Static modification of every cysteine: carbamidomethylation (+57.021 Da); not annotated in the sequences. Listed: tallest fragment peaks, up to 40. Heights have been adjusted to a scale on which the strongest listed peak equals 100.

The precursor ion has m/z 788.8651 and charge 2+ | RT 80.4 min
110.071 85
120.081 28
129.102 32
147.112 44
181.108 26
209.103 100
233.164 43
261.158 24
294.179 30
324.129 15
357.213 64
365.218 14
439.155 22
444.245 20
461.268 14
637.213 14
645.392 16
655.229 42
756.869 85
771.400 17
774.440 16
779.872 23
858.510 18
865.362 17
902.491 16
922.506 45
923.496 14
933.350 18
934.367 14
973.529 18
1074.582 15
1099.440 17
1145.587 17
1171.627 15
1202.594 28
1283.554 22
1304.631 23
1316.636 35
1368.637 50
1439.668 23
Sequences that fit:
- HADDSEPLSM[Oxidation]LAFK - very strong, 99%
Modifications: oxidation on M10
Chemical formula: C68H105N17O24S
Calculated monoisotopic mass: 1575.7239 Da
Precursor mass error: -5.2 ppm
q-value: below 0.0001
Measured neutral mass: 1575.716 Da
Peak identities: {"imm. H": 110.071, "imm. F": 120.081, "y_1-H2O": 129.102, "y_1": 147.112, "a_2": 181.108, "b_2": 209.103, "y_2": 294.179, "b_3": 324.129, "y_3": 365.218, "b_4": 439.155, "b_6-H2O": 637.213, "b_6": 655.229, "precursor-CH4SO(2+)": 756.869, "y_8-CH4SO": 858.510, "b_8": 865.362, "y_8": 922.506, "y_10-CH4SO": 1074.582, "b_10": 1099.440, "b_12": 1283.554, "y_12-CH4SO": 1304.631, "y_12": 1368.637, "y_13": 1439.668}
Probably co-isolated: IFNGGDAQEALTAAAK/2 at m/z 788.90, with b_2 261.158, y_5 461.268, y_7 645.392, y_9 902.491, y_10 973.529, y_13 1202.594, y_14 1316.636

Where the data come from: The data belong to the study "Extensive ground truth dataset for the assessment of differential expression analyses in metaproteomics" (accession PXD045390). The proteins underwent trypsin digestion. Acquisition details: instrument Orbitrap Exploris 480, fragmentation HCD.